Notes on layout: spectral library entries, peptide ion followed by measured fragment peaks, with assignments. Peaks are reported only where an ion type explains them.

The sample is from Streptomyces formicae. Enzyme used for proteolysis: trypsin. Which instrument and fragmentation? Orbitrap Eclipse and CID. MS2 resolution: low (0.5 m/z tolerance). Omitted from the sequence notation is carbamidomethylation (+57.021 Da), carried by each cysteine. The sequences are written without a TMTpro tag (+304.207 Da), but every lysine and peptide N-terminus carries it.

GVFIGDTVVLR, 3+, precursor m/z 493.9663
175.1(8) y1; 288.2(9) y2; 387.3(51) y3; 388.3(7) y3 iso1; 389.7(42) b5^2;
427.8(24) y8-H2O^2; 436.7(21) y8^2; 438.2(100) b6-H2O^2; 461.3(13) b2; 538.3(39) b8-H2O^2;
547.3(32) b8^2; 587.4(10) y5; 588.3(5) y5 iso1; 596.8(20) b9^2; 608.3(90) b3;
609.3(18) b3 iso1; 702.4(13) y6; 721.4(15) b4; 722.5(6) b4 iso1; 759.5(45) y7;
778.5(7) b5; 893.6(4) b6
Reliability: 99%

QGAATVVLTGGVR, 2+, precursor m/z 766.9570
405.2(8) a1; 433.2(42) b1; 451.3(6) y9^2; 489.3(7) y5; 490.3(9) b2;
561.3(22) b3; 602.4(11) y6; 632.3(10) b4; 701.5(18) y7; 705.3(11) a5;
733.4(14) b5; 758.4(42) precursor-H2O^2; 832.5(19) b6; 901.4(10) y9; 931.6(28) b7;
972.6(26) y10; 973.5(8) y10 iso1; 1043.7(13) y11; 1044.5(23) b8; 1100.6(100) y12;
1101.6(17) y12 iso1; 1145.7(8) b9; 1259.7(6) b11; 1358.7(10) b12; 1359.8(6) b12 iso1
Reliability: 99%